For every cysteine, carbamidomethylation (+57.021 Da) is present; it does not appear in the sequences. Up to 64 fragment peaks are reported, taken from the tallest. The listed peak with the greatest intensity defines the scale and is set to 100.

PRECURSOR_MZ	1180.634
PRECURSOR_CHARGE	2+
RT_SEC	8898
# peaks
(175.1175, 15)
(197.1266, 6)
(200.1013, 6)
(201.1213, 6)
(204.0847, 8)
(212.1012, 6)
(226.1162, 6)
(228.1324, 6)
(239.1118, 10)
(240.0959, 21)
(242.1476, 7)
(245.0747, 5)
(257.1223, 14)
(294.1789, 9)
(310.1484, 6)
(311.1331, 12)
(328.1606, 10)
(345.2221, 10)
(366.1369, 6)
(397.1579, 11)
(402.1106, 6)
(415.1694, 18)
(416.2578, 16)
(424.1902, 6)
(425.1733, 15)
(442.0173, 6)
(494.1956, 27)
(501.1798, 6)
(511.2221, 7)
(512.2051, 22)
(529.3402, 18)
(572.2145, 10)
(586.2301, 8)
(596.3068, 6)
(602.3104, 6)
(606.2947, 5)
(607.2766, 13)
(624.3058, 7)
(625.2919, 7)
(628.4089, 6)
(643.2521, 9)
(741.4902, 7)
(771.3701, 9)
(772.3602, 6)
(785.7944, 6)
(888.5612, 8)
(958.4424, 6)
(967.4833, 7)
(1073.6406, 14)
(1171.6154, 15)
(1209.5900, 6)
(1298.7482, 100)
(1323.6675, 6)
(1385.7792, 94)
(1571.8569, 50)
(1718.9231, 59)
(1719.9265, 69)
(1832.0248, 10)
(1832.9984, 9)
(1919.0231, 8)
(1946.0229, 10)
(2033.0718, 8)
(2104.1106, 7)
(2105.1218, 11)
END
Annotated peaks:
ion	m/z
y1	175.1175
y3	345.2221
y4	416.2578
y5	529.3402
y6	628.4089
y7	741.4902
y8	888.5612
y10	1073.6406
y12	1298.7482
y13	1385.7792
y14	1571.8569
y15	1718.9231
y16	1832.0248
y17	1919.0231
y18	2033.0718
y19	2104.1106
b2	257.1223
b3	328.1606
b2-18	239.1118
b2-17	240.0959
b3-18	310.1484
b3-17	311.1331
b4-18	424.1902
b4-17	425.1733
b5-18	511.2221
b5-17	512.2051
b6-18	624.3058
b6-17	625.2919
b7-18	771.3701
b7-17	772.3602
b8-17	958.4424
prec-18(2+)	1171.6154
int. QA	200.1013
int. SI	201.1213
int. PQ	226.1162
int. LAG	242.1476
y15 isotope	1719.9265
y19 isotope	2105.1218
Sequence: QQANSIFWSPQGQFLVLAGLR
Match probability: 99%
Other candidates: none found
Modified residues: none
Formula: C109H166N30O29
Calculated monoisotopic mass: 2359.2437 Da
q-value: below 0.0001
Source protein: Eukaryotic translation initiation factor 3 subunit B (EIF3B, A0A671UUP7)
Position in protein: 490-510
Order not shown by the fragments: P10-Q11, G12-Q13, G19-L20

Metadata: In terms of species, the sample is from Sparus aurata. Sample details: material: skin mucus; treatment: hypoxia. Protein cleavage by trypsin. Run on Q Exactive.